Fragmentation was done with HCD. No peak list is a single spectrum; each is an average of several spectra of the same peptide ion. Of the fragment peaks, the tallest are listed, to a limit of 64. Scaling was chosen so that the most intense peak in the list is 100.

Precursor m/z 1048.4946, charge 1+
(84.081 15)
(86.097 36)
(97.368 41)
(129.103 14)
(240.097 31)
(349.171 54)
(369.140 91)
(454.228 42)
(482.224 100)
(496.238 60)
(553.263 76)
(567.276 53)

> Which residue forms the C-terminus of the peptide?
Lysine, K.

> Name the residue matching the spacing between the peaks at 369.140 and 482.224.
A gap of 113.084 fits leucine or isoleucine (L/I), residue mass 113.084.

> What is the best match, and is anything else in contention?
#1 Q(pyro)QEIAFSDK (99%)

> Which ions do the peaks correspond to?
349.171 y3, 496.238 y4, 567.276 y5, 240.097 b2, 369.140 b3, 482.224 b4, 553.263 b5, 129.103 y1-H2O, 454.228 a4, 84.081 imm K-NH3, 86.097 imm L/I

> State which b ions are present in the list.
b2, b3, b4 and b5.

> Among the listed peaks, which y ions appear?
y3, y4 and y5.

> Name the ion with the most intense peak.
The ion b4 accounts for m/z 482.224: the first 4 residues (QQEI), charge 1+.